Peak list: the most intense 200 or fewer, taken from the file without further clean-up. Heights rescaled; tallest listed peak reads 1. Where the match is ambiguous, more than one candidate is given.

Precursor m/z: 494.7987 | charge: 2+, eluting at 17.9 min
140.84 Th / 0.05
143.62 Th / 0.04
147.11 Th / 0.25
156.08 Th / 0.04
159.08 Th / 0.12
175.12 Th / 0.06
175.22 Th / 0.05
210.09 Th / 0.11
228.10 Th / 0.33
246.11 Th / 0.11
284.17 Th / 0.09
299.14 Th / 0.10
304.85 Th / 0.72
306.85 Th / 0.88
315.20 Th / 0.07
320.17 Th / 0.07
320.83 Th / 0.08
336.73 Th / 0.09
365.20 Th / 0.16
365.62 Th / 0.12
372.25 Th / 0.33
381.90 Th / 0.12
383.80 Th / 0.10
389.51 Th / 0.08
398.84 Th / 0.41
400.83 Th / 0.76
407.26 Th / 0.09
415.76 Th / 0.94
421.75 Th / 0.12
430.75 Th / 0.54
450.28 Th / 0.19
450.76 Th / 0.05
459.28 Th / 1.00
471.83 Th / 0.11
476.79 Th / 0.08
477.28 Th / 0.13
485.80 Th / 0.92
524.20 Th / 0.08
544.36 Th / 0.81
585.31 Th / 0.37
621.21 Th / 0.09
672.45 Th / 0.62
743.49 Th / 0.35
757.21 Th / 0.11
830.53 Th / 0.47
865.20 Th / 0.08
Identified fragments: y1 +K at 147.11; y4 +QRL at 544.36; y5 +K at 672.45; y5++ at 336.73; y6 +A at 743.49; y6++ at 372.25; y7 +S at 830.53; y7++ at 415.76; y8++ +S at 459.28; b2 +AS at 159.08; b3 +S at 246.11; b7++ at 365.20; b8++ +L at 421.75; y7-NH3++ at 407.26; y8-H2O++ at 450.28; y8-NH3++ at 450.76; b3-H2O at 228.10; b4-H2O at 299.14; p-H2O++ at 485.80
Sequence: ASSAKQRLK, almost certain, 99%
Modifications: none
Matched intensity: 57%
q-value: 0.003
Source protein: Albumin (ALB, P02768)
Position in protein: 215-223
Organism: Homo sapiens
Observed mass: 987.583 Da
Stretches of unproven order: Q6-R7

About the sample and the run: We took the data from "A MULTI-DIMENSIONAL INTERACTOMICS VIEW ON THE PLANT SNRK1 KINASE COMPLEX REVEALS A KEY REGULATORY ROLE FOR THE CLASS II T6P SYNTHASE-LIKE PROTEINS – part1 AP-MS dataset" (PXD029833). The specimen is from Arabidopsis thaliana. The study maps the protein interaction landscape of the plant SnRK1 kinase complex in Arabidopsis. This part holds affinity purification–mass spectrometry runs of GSrhino-tagged SnRK1 subunits and interactors, expressed in cell cultures or seedlings, with some experiments using DSP cross-linking or digitonin. The digesting enzyme was trypsin.